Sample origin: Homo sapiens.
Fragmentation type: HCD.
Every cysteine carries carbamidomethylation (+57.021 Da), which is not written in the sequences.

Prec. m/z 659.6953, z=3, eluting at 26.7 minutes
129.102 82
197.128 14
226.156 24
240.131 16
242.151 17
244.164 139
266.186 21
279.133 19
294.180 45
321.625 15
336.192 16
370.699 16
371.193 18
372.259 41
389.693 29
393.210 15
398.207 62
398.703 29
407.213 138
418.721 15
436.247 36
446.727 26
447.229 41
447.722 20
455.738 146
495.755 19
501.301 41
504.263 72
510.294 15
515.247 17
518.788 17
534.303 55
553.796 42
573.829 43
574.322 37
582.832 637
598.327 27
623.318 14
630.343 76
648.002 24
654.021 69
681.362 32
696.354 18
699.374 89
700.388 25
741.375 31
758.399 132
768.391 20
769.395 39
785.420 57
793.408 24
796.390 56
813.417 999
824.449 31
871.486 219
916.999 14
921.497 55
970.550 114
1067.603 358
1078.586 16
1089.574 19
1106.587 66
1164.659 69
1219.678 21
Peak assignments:
| m/z | ion |
|---|---|
| 244.164 | y2 |
| 372.259 | y3 |
| 501.301 | y4 |
| 630.343 | y5 |
| 758.399 | y6 |
| 871.486 | y7 |
| 436.247 | y7++ |
| 970.550 | y8 |
| 1067.603 | y9 |
| 534.303 | y9++ |
| 1164.659 | y10 |
| 582.832 | y10++ |
| 242.151 | b2 |
| 598.327 | b5 |
| 699.374 | b6 |
| 813.417 | b7 |
| 407.213 | b7++ |
| 455.738 | b8++ |
| 504.263 | b9++ |
| 1106.587 | b10 |
| 553.796 | b10++ |
| 1219.678 | b11 |
| 129.102 | y1-H2O |
| 226.156 | y2-H2O |
| 741.375 | y6-NH3 |
| 370.699 | y6-H2O++ |
| 371.193 | y6-NH3++ |
| 573.829 | y10-H2O++ |
| 574.322 | y10-NH3++ |
| 681.362 | b6-H2O |
| 796.390 | b7-NH3 |
| 398.207 | b7-H2O++ |
| 398.703 | b7-NH3++ |
| 446.727 | b8-H2O++ |
| 447.229 | b8-NH3++ |
| 495.755 | b9-NH3++ |
| 1089.574 | b10-NH3 |
| 785.420 | a7 |
| 654.021 | prec-NH3+++ |
| 197.128 | internal PV |
| 294.180 | internal PPV |
| 696.354 | internal PVIQEE |
Matches: {"LQREATNPPVIQEEKPK": 0.99}
Calculated mass: 1976.0691 Da
Backbone bonds with an ion: 12 of 16
Protein match: Protein disulfide-isomerase A3 (PDIA3, P30101)
Order not shown by the fragments: L1-Q2, R3-A5, P16-K17